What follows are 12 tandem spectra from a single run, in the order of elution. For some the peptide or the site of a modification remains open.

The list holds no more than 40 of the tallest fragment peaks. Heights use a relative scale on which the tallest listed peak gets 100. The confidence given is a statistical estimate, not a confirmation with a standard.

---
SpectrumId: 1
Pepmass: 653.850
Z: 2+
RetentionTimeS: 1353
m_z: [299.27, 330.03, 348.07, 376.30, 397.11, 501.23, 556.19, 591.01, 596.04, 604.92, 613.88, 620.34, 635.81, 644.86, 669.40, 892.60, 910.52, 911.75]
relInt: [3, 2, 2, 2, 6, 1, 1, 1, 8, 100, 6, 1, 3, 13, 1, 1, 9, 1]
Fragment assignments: [(376.30, "y_1"), (910.52, "y_7"), (397.11, "b_1"), (604.92, "prec-H3PO4^2"), (644.86, "prec-H2O^2")]
Proposed peptide: [TMT6plex]-S[Phospho]PGSGHVK[TMT6plex]
ID confidence: 0.90
Molecular formula: C48[13C]8H94N13[15N]2O18P | Precursor neutral mass: 1305.685 Da | Order not shown by the fragments: P2-V7

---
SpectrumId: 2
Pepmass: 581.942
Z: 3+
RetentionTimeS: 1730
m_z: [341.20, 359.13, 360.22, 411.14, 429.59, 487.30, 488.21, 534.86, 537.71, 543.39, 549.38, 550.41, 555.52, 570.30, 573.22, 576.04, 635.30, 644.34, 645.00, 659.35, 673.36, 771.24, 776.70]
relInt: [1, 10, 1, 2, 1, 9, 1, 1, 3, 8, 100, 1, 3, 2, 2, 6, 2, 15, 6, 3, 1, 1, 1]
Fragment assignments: [(359.13, "y_3"), (487.30, "b_6^2"), (537.71, "b_7^2"), (673.36, "y_7-H3PO4"), (644.34, "b_10-H3PO4^2"), (549.38, "prec-H3PO4^3"), (576.04, "prec-H2O^3"), (360.22, "y_3+i")]
Proposed peptide: [TMT6plex]-RLETEDTSGS[Phospho]PSR
ID confidence: 0.80
Other candidates: [TMT6plex]-RLETEDTS[Phospho]GSPSR (prob. 0.05)
Same sequence; the site is what is uncertain.
Organism: Mus musculus | Precursor neutral mass: 1742.804 Da

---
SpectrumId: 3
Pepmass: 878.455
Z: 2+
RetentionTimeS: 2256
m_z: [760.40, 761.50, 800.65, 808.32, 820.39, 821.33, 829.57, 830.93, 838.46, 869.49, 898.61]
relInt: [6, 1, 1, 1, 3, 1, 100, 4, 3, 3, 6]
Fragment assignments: [(760.40, "y_7"), (898.61, "b_4-H3PO4"), (869.49, "prec-H2O^2"), (761.50, "y_7+i")]
Proposed peptide: [TMT6plex]-IK[TMT6plex]ES[Phospho]PSEQGSR
ID confidence: 0.60
Precursor neutral mass: 1754.895 Da

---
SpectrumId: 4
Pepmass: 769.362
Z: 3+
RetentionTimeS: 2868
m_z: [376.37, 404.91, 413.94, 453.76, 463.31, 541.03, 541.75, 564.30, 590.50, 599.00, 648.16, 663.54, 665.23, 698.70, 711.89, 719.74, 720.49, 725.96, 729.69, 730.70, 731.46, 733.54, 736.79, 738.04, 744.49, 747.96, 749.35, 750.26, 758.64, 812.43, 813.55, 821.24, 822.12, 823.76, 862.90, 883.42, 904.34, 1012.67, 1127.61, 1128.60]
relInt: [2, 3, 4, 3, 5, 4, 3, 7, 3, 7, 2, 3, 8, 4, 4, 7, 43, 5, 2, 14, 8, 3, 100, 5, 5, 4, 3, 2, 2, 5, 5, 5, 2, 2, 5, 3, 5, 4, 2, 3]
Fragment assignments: [(376.37, "y_1"), (463.31, "y_2"), (812.43, "y_5"), (883.42, "y_6"), (1127.61, "y_8"), (453.76, "b_5^2"), (747.96, "b_11^2"), (821.24, "b_12^2"), (404.91, "b_5-H3PO4^2"), (541.75, "b_8-H3PO4^2"), (599.00, "b_9-H3PO4^2"), (663.54, "b_10-H3PO4^2"), (698.70, "b_11-H3PO4^2"), (665.23, "y_10^2 or y_4"), (736.79, "prec-H3PO4^3")]
Proposed peptide: [TMT6plex]-RTHS[Phospho]DASDDEAFTTSK[TMT6plex]
ID confidence: 0.60
Other candidates: [TMT6plex]-RT[Phospho]HSDASDDEAFTTSK[TMT6plex] (prob. 0.25); [TMT6plex]-RTHSDAS[Phospho]DDEAFTTSK[TMT6plex] (prob. 0.15)
Same sequence; the site is what is uncertain.
Organism: Mus musculus | Precursor neutral mass: 2305.064 Da

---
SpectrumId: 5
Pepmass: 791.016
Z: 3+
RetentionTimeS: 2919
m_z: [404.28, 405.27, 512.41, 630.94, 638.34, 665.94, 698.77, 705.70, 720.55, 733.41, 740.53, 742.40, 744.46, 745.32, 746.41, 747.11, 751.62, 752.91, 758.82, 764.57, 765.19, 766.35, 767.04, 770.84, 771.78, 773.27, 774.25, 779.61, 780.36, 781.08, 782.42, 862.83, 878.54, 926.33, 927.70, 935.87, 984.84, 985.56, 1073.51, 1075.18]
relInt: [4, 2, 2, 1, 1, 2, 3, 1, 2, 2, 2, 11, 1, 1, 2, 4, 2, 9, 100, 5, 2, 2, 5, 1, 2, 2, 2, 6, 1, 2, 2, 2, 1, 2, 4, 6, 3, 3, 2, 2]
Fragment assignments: [(404.28, "y_4"), (926.33, "y_8"), (935.87, "b_15-H3PO4^2"), (758.82, "prec-H3PO4^3")]
Proposed peptide: [TMT6plex]-RGSGEPAEQS[Phospho]HFMEDGTAR
ID confidence: 0.75
Other candidates: [TMT6plex]-RGS[Phospho]GEPAEQSHFMEDGTAR (prob. 0.15)
Same sequence; the site is what is uncertain.
Organism: Mus musculus | Precursor neutral mass: 2370.026 Da

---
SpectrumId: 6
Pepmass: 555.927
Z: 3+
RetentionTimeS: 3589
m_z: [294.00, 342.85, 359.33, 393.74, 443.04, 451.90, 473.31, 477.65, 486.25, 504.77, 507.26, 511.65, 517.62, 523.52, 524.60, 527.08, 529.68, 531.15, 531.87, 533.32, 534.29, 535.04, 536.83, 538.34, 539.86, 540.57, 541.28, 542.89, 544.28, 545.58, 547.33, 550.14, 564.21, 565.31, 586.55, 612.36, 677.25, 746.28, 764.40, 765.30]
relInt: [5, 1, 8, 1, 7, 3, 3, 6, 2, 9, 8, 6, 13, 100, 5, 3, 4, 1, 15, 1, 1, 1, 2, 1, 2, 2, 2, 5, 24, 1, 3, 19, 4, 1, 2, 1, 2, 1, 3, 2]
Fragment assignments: [(564.21, "y_6"), (677.25, "y_7"), (764.40, "y_8"), (517.62, "b_2"), (451.90, "b_5^2"), (294.00, "b_3-H3PO4^2"), (359.33, "b_4-H3PO4^2"), (523.52, "prec-H3PO4^3"), (550.14, "prec-H2O^3"), (565.31, "y_6+i")]
Proposed peptide: [TMT6plex]-RMS[Phospho]MSSISSGSAR
ID confidence: 0.90
Other candidates: [TMT6plex]-RMSMS[Phospho]SISSGSAR (prob. 0.05)
Same sequence; the site is what is uncertain.
Molecular formula: C59[13C]4H114N20[15N]O25PS2 | Organism: Mus musculus | Precursor neutral mass: 1664.759 Da | Order not shown by the fragments: R1-M2, S3-S5, S8-R13

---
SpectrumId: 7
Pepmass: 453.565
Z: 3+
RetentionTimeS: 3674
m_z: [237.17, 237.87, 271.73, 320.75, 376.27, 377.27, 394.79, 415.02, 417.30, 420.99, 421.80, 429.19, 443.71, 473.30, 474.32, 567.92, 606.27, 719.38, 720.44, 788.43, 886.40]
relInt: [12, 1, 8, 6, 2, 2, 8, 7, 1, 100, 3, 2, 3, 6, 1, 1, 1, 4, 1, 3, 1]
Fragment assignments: [(376.27, "y_1"), (473.30, "y_2"), (237.17, "y_2^2"), (320.75, "y_3^2"), (606.27, "b_3"), (719.38, "b_4"), (886.40, "b_5"), (271.73, "y_3-H3PO4^2"), (788.43, "b_5-H3PO4"), (394.79, "b_5-H3PO4^2"), (420.99, "prec-H3PO4^3"), (474.32, "y_2+i"), (720.44, "b_4+i")]
Proposed peptide: [TMT6plex]-EC[Carbamidomethyl]SLS[Phospho]PK[TMT6plex]
ID confidence: 0.99
Molecular formula: C49[13C]8H98N11[15N]2O20PS | Organism: Mus musculus | Precursor neutral mass: 1357.673 Da | Order not shown by the fragments: E1-S3

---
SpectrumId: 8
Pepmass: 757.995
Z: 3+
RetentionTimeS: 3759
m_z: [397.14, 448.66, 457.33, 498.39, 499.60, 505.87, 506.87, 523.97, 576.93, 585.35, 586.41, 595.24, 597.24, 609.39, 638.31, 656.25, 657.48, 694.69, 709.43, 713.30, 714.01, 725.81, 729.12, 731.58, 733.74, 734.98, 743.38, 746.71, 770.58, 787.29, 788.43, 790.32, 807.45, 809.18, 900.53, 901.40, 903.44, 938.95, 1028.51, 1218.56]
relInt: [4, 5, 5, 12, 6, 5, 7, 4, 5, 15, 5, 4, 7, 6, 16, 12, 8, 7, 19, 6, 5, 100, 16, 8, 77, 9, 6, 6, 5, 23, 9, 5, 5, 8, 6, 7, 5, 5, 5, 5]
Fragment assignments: [(498.39, "y_4"), (585.35, "y_5"), (656.25, "y_6"), (787.29, "y_7"), (900.53, "y_8"), (1028.51, "y_9"), (729.12, "b_6"), (743.38, "b_12^2"), (597.24, "b_5-H2O"), (725.81, "prec-H3PO4^3"), (586.41, "y_5+i"), (788.43, "y_7+i")]
Proposed peptide: [TMT6plex]-SGPSGNS[Phospho]C[Carbamidomethyl]TSQLMASGEHR
ID confidence: 0.40
Other candidates: [TMT6plex]-SGPSGNSC[Carbamidomethyl]TS[Phospho]QLMASGEHR (prob. 0.20); [TMT6plex]-S[Phospho]GPSGNSC[Carbamidomethyl]TSQLMASGEHR (prob. 0.15); [TMT6plex]-SGPS[Phospho]GNSC[Carbamidomethyl]TSQLMASGEHR (prob. 0.10)
Same sequence; the site is what is uncertain.
Organism: Mus musculus | Precursor neutral mass: 2270.963 Da

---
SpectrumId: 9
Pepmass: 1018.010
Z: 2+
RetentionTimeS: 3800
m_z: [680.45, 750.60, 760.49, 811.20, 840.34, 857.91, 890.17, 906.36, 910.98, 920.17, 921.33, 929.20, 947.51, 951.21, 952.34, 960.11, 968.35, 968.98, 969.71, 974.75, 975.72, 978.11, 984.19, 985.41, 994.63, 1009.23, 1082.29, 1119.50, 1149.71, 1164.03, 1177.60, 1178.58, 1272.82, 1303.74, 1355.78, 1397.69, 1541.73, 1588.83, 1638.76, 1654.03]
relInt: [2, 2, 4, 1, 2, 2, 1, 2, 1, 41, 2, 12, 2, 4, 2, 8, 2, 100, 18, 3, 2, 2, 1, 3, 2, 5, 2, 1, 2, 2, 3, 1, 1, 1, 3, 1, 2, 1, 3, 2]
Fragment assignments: [(760.49, "y_5"), (1638.76, "y_11"), (680.45, "b_4"), (1177.60, "b_7-H3PO4"), (968.98, "prec-H3PO4^2"), (1009.23, "prec-H2O^2"), (1178.58, "b_7-H3PO4+i")]
Proposed peptide: [TMT6plex]-S[Phospho]PGEAK[TMT6plex]S[Phospho]PSEAK[TMT6plex]
ID confidence: 0.75
Other candidates: [TMT6plex]-S[Phospho]PGEAK[TMT6plex]SPS[Phospho]EAK[TMT6plex] (prob. 0.15)
Same sequence; the site is what is uncertain.
Organism: Mus musculus | Precursor neutral mass: 2034.005 Da

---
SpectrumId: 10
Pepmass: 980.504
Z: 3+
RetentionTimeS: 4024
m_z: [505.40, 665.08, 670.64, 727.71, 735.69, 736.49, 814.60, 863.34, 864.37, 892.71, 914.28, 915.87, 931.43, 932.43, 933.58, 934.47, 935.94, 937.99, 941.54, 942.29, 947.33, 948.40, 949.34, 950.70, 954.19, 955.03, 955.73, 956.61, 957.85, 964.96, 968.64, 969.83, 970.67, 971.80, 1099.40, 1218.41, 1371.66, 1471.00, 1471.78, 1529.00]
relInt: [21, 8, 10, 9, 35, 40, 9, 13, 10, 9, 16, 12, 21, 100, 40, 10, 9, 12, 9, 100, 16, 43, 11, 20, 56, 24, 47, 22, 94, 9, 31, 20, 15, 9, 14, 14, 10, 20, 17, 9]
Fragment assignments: [(505.40, "y_2"), (932.43, "y_7"), (735.69, "y_12^2"), (1471.00, "b_9"), (914.28, "b_13^2"), (1218.41, "b_19^2"), (1371.66, "y_12-H3PO4"), (814.60, "y_14-H3PO4^2"), (955.73, "b_14-H3PO4^2"), (863.34, "y_14^2 or b_12^2"), (933.58, "y_7+i")]
Proposed peptide: [TMT6plex]-DK[TMT6plex]TPVQSQQPSATT[Phospho]PSGADEK[TMT6plex]
ID confidence: 0.50
Other candidates: [TMT6plex]-DK[TMT6plex]TPVQSQQPSAT[Phospho]TPSGADEK[TMT6plex] (prob. 0.20); [TMT6plex]-DK[TMT6plex]TPVQSQQPS[Phospho]ATTPSGADEK[TMT6plex] (prob. 0.15)
Same sequence; the site is what is uncertain.
Organism: Mus musculus | Precursor neutral mass: 2938.490 Da

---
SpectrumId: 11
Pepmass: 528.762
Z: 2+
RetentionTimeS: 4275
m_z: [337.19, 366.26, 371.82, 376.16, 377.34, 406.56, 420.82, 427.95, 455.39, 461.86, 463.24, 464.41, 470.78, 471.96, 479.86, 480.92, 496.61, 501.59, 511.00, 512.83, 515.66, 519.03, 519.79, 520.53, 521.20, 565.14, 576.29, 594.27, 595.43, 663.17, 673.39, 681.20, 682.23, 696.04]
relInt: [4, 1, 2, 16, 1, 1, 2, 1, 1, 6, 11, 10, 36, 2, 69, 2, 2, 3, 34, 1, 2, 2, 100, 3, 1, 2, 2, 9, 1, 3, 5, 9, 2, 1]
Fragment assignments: [(376.16, "y_1"), (463.24, "y_2"), (673.39, "y_4"), (337.19, "y_4^2"), (594.27, "b_5"), (681.20, "b_6"), (663.17, "b_6-H2O"), (479.86, "prec-H3PO4^2"), (519.79, "prec-H2O^2"), (377.34, "y_1+i"), (595.43, "b_5+i"), (682.23, "b_6+i")]
Proposed peptide: [Acetyl]-SSS[Phospho]PLSK[TMT6plex]
ID confidence: 0.98
Molecular formula: C39[13C]4H75N9[15N]O18P | Organism: Mus musculus | Precursor neutral mass: 1055.509 Da | Order not shown by the fragments: S1-S3, P4-L5

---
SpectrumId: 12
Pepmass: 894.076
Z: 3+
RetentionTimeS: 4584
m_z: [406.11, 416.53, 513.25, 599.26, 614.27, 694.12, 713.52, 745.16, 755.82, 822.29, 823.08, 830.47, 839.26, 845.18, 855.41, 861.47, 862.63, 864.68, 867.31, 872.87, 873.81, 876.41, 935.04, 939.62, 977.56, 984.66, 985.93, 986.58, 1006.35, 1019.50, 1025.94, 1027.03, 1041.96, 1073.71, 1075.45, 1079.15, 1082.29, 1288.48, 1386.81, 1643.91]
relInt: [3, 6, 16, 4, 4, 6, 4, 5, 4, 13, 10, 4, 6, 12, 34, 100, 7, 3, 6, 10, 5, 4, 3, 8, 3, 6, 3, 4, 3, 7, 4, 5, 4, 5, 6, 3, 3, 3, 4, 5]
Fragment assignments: [(513.25, "y_4"), (713.52, "y_6"), (1073.71, "y_10"), (1386.81, "y_13"), (1643.91, "y_15"), (822.29, "y_15^2"), (872.87, "y_16^2"), (984.66, "b_16^2"), (939.62, "b_7-H3PO4"), (1019.50, "b_7-H2O"), (599.26, "b_9-H3PO4^2"), (985.93, "b_17-H3PO4^2"), (861.47, "prec-H3PO4^3")]
Proposed peptide: [TMT6plex]-SVSES[Phospho]HTPC[Carbamidomethyl]PSESTGDTVPLQR
ID confidence: 0.30
Other candidates: [TMT6plex]-S[Phospho]VSESHTPC[Carbamidomethyl]PSESTGDTVPLQR (prob. 0.25); [TMT6plex]-SVS[Phospho]ESHTPC[Carbamidomethyl]PSESTGDTVPLQR (prob. 0.25); [TMT6plex]-SVSESHT[Phospho]PC[Carbamidomethyl]PSESTGDTVPLQR (prob. 0.10)
Same sequence; the site is what is uncertain.
Organism: Mus musculus | Precursor neutral mass: 2679.206 Da

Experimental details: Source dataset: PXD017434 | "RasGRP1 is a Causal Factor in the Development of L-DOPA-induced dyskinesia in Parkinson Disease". Biological source: Mus musculus. Striatum lysed in RIPA, acetone precipitated, reduced/alkylated, trypsin digested, TMT labelled and pooled; phosphopeptides enriched with Fe-NTA; nanoLC on PepMap C18 (240 min gradient), Orbitrap Fusion SPS-MS3. The sample: material: striatum; treatment: L-DOPA; extract: phosphopeptide enrichment (Fe-NTA). The digesting enzyme was trypsin. Spectra were recorded on Orbitrap Fusion using CID fragmentation. Fragment m/z values are accurate only to about 0.5.